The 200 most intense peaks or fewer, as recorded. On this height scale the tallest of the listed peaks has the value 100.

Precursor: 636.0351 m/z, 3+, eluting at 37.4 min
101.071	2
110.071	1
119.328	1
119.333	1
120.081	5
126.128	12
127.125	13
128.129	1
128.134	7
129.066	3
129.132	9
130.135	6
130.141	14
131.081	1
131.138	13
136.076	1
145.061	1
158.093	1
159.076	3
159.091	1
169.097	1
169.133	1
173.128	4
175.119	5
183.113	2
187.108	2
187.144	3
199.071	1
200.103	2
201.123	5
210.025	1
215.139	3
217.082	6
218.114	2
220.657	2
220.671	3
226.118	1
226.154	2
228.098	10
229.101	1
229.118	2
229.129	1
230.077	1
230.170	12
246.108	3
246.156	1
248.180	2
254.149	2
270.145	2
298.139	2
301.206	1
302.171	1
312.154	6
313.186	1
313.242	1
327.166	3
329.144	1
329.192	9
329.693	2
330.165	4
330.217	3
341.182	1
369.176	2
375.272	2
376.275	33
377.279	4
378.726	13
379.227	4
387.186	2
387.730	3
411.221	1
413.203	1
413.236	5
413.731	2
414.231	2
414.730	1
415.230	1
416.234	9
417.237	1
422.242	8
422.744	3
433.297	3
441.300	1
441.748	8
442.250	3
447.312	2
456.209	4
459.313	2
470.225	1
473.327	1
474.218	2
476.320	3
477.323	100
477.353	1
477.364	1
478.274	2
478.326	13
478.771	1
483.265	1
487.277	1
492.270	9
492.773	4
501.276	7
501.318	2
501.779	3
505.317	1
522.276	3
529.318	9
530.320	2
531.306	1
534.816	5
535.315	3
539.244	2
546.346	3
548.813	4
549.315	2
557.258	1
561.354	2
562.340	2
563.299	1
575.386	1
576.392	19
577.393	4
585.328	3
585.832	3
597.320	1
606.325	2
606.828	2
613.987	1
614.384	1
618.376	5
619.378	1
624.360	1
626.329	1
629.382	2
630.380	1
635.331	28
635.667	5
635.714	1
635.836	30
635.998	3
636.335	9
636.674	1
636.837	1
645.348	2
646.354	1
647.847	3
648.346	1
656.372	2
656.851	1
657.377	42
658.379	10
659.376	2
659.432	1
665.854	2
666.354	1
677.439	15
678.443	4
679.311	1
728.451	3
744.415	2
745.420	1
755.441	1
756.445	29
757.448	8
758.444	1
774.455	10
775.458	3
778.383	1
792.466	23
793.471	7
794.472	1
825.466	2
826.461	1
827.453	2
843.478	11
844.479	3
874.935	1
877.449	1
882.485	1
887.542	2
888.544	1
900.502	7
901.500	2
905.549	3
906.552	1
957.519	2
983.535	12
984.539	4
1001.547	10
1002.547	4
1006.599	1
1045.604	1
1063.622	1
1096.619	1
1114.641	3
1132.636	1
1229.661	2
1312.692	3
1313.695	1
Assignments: 376.275 is y1 +K[TMT6plex], 477.323 is y2 +T, 576.392 is y3 +V, 677.439 is y4 +T, 792.466 is y5 +D, 905.549 is y6 +L, 1006.599 is y7 +T, 1063.622 is y8 +G, 301.206 is b1 +[TMT6plex]-A, 416.234 is b2 +D, 529.318 is b3 +I, 657.377 is b4 +Q, 756.445 is b5 +V, 843.478 is b6 +S, 900.502 is b7 +G, 1001.547 is b8 +T, 1229.661 is b10 +LD, 459.313 is y2-H2O, 659.432 is y4-H2O, 330.217 is y4-H2O++, 774.455 is y5-H2O, 387.730 is y5-H2O++, 887.542 is y6-H2O, 1045.604 is y8-H2O, 1132.636 is y9-H2O, 825.466 is b6-H2O, 882.485 is b7-H2O, 983.535 is b8-H2O, 1096.619 is b9-H2O, 1312.692 is b11-H2O, 501.318 is a3, 629.382 is a4, 728.451 is a5, 131.081 is internal GT-CO, 145.061 is internal SG, 159.076 is internal GT, 169.097 is internal VS-H2O, 173.128 is internal TV-CO, 183.113 is internal TV-H2O, 187.108 is internal VS, 187.144 is internal TL-CO, 199.071 is internal DT-H2O, 201.123 is internal TV, 215.139 is internal TL, 217.082 is internal DT, 228.098 is internal SGT-H2O, 229.118 is internal DI, 246.108 is internal SGT, 302.171 is internal TVT, 312.154 is internal TLD-H2O, 330.165 is internal TLD, 387.186 is internal GTLD, 101.071 is immonium Q, 230.170 is intact tag, 126.128 is tag reporter, 127.125 is tag reporter, 128.129 is tag reporter, 128.134 is tag reporter, 129.132 is tag reporter, 130.135 is tag reporter, 130.141 is tag reporter, 131.138 is tag reporter, 229.101 is internal SGT-H2O M+1, 377.279 is y1 M+1, 417.237 is b2 M+1, 530.320 is b3 M+1, 577.393 is y3 M+1, 630.380 is a4 M+1, 658.379 is b4 M+1, 678.443 is y4 M+1, 757.448 is b5 M+1, 775.458 is y5-H2O M+1, 793.471 is y5 M+1, 794.472 is y5 M+2, 844.479 is b6 M+1, 888.544 is y6-H2O M+1, 901.500 is b7 M+1, 906.552 is y6 M+1, 984.539 is b8-H2O M+1, 1002.547 is b8 M+1, 1313.695 is b11-H2O M+1
Sequences that fit:
* [TMT6plex]-ADIQVSGTLDTVTK[TMT6plex], almost certain, 99%
Precursor error: +0.5 ppm
Matched intensity: 63%
Bond coverage: 13 of 13
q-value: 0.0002

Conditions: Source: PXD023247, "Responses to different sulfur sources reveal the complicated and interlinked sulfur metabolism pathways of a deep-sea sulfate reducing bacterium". The sample was prepared from Oceanidesulfovibrio marinus. Recorded for this sample: run type: fraction series; strain: CS1; material: cells. The digest was prepared with trypsin. Instrument and fragmentation method: Q Exactive Plus, HCD.